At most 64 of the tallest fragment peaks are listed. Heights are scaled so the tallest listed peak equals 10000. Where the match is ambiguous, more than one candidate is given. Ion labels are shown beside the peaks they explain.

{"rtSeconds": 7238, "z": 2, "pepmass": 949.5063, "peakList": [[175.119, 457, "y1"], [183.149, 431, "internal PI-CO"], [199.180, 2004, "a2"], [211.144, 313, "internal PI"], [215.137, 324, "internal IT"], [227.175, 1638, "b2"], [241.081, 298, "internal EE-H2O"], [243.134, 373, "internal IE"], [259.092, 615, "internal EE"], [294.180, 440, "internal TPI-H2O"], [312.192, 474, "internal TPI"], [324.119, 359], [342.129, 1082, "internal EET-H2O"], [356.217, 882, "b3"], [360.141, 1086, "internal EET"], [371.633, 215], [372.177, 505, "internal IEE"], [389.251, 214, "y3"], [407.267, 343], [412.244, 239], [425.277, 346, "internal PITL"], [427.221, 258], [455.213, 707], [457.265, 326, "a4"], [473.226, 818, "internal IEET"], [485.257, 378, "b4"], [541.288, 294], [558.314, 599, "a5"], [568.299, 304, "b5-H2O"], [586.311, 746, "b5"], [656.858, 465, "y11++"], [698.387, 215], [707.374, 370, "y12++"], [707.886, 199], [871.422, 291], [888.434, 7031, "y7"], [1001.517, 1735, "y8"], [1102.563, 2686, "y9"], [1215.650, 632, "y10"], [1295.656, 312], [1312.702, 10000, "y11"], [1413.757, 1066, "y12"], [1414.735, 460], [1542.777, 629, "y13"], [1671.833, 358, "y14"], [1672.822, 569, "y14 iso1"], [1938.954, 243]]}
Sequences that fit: {"IIEETPITLPNC[Carbamidomethyl]QTIR": "99%"}
Formula: C82H140N22O27S
Calculated monoisotopic mass: 1896.9979 Da
Precursor mass error: +0.1 ppm
Cleavages seen: 10 of 15
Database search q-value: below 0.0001
Protein: GGDEF domain-containing protein (aq_563, O66835)
Protein's organism: Aquifex aeolicus
Residues whose order the peaks leave open: P10-Q13, T14-I15

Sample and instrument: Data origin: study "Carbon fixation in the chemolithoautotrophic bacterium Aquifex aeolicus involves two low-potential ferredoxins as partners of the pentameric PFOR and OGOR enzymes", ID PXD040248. This one is from Aquifex aeolicus. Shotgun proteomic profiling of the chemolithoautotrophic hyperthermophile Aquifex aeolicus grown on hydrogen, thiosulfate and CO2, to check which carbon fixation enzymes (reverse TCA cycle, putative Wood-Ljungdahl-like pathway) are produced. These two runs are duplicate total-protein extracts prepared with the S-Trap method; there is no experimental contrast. Recorded for this sample: strain: VF5; material: cells; medium: SME mineral medium with thiosulfate under H2/CO2; time: late exponential phase; extract: total protein extract (5% SDS), S-Trap digestion. The peptides result from digestion with trypsin. MS/MS on Q Exactive, fragmentation by HCD.